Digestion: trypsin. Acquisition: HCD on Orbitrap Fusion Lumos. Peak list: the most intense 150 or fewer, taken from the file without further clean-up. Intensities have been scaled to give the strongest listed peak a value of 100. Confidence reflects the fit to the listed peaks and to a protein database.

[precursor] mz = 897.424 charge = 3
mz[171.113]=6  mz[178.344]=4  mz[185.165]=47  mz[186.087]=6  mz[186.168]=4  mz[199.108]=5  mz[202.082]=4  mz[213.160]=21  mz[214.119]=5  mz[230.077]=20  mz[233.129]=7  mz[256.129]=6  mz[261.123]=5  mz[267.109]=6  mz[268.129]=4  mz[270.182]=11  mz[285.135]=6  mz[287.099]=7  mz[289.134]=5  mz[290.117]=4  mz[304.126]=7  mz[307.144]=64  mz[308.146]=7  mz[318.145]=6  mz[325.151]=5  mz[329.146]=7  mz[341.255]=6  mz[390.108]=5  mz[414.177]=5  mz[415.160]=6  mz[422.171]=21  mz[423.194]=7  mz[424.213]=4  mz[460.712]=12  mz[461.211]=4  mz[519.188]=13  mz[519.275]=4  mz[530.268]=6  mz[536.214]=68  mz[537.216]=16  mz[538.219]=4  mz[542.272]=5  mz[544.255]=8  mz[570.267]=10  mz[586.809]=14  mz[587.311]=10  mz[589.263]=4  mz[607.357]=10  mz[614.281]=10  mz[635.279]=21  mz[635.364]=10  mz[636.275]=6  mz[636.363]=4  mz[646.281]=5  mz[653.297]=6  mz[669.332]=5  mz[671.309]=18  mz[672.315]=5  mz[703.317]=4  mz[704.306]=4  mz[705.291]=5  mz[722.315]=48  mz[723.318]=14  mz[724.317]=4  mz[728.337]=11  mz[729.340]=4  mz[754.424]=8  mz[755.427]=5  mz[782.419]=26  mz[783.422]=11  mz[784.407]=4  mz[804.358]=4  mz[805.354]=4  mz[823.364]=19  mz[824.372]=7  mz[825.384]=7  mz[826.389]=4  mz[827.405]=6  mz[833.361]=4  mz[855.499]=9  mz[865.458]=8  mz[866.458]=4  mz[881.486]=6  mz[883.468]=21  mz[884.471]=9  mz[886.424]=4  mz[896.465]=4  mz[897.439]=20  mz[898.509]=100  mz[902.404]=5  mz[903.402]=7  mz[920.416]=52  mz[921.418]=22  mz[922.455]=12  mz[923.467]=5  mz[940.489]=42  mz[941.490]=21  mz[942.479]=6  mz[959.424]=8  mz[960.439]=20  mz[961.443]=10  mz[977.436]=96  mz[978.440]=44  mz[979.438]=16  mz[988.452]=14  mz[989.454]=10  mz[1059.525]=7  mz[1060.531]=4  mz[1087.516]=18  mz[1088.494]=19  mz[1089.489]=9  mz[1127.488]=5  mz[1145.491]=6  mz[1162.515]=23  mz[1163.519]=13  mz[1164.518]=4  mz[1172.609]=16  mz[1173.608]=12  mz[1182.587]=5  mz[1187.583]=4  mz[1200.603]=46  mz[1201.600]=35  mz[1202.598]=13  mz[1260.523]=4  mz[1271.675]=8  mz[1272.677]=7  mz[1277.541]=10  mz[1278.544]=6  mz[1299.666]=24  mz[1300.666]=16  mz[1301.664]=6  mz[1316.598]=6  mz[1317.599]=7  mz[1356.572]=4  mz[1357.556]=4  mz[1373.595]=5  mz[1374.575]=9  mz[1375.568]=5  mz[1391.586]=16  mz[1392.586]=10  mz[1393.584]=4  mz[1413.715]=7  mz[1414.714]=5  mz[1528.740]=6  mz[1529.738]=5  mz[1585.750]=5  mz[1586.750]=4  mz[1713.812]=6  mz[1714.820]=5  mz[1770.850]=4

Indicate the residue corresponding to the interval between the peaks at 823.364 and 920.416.
Delta = 97.052; match: proline (P) (residue mass 97.053).

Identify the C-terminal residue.
Lysine, symbol K.

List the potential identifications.
- IVGVEHFTGPYVNDGQGPTSVNDC[Carbamidomethyl]K (99%)

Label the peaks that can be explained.
171.113  int. PT-CO
185.165  a2
186.087  int. GQ
186.168  a2+i
199.108  int. PT
202.082  int. ND-CO
213.160  b2
214.119  int. VN
230.077  int. ND
233.129  int. PY-CO
256.129  int. TGP
261.123  int. PY
267.109  int. EH
270.182  b3
285.135  int. HF
287.099  int. NDG
289.134  y2-H2O
290.117  y2-NH3
307.144  y2
308.146  y2+i
318.145  y5^2
329.146  int. VND
390.108  int. NDC[Carbamidomethyl]
414.177  int. EHF
415.160  int. NDGQ
422.171  y3
460.712  y8^2
461.211  y8^2+i
519.188  y4-NH3
519.275  b10^2
536.214  y4
537.216  y4+i
538.219  y4+2i
589.263  int. PYVND
614.281  int. PTSVND
635.279  y5
646.281  int. PYVNDG
704.306  y6-H2O
705.291  y6-NH3
722.315  y6
723.318  y6+i
724.317  y6+2i
754.424  a7
755.427  a7+i
782.419  b7
783.422  b7+i
805.354  y7-H2O
823.364  y7
824.372  y7+i
865.458  b8-H2O
866.458  b8-H2O+i
883.468  b8
884.471  b8+i
902.404  y8-H2O
920.416  y8
921.418  y8+i
940.489  b9
941.490  b9+i
959.424  y9-H2O
977.436  y9
978.440  y9+i
979.438  y9+2i
1145.491  y11-NH3
1162.515  y11
1163.519  y11+i
1164.518  y11+2i
1172.609  a11
1173.608  a11+i
1182.587  b11-H2O
1200.603  b11
1201.600  b11+i
1202.598  b11+2i
1260.523  y12-NH3
1271.675  a12
1272.677  a12+i
1277.541  y12
1278.544  y12+i
1299.666  b12
1300.666  b12+i
1301.664  b12+2i
1391.586  y13
1392.586  y13+i
1393.584  y13+2i
1413.715  b13
1414.714  b13+i
1528.740  b14
1529.738  b14+i
1585.750  b15
1586.750  b15+i
1713.812  b16
1714.820  b16+i
1770.850  b17

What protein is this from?
EP1-like glycoprotein 1 (At1g78820, Q9ZVA1), residues 387 to 411; it is shared, with other genes numbering 7.

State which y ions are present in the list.
y2, y3, y4, y5, y6, y7, y8, y9, y11, y12 and y13.

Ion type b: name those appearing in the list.
b2, b3, b7, b8, b9, b10, b11, b12, b13, b14, b15, b16 and b17.

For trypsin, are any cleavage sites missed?
Missed sites: 0.